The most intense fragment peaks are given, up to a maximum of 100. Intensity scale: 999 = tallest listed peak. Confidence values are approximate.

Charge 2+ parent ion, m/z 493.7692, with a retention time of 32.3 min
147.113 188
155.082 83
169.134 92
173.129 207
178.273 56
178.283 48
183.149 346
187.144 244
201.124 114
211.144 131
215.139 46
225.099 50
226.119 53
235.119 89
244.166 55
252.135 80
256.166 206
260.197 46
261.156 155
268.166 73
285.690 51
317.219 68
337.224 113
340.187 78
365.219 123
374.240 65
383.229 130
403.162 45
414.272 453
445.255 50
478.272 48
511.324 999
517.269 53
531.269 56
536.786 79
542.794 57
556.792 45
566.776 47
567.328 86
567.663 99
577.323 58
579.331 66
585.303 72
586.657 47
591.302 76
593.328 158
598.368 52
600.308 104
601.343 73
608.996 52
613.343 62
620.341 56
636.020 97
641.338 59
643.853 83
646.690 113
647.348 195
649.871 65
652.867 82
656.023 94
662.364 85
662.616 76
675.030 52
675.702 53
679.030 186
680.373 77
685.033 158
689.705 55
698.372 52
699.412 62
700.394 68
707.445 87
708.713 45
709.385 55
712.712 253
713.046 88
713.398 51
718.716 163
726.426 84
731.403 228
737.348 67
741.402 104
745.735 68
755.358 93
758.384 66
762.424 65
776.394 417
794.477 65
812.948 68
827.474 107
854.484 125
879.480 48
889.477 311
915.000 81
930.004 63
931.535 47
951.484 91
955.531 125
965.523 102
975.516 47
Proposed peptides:
  PLESWINK (prob. 0.80)
  PLEKEGWK (prob. 0.15)
More than one sequence is compatible with the scan.
Fragment assignments, taking the likeliest candidate: 147.113 = y1, 183.149 = a2, 211.144 = b2, 261.156 = y2, 340.187 = b3, 374.240 = y3, 647.348 = y5, 758.384 = y6-H2O, 776.394 = y6, 889.477 = y7

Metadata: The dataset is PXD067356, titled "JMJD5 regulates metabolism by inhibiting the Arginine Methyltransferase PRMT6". The study's record names Homo sapiens and Mus musculus. The study asks how the dioxygenase JMJD5 acts on its targets and identifies arginine hydroxylation of ISY1, which then inhibits PRMT6. These runs analyse ISY1 in the presence of wild-type or catalytically dead JMJD5, in triplicate, presumably to detect the JMJD5-dependent hydroxylation. Sample conditions: genotype: JMJD5 catalytically dead mutant. The digest was prepared with trypsin. The peptide ions were fragmented by HCD; the mass spectrometer was Orbitrap Fusion Lumos.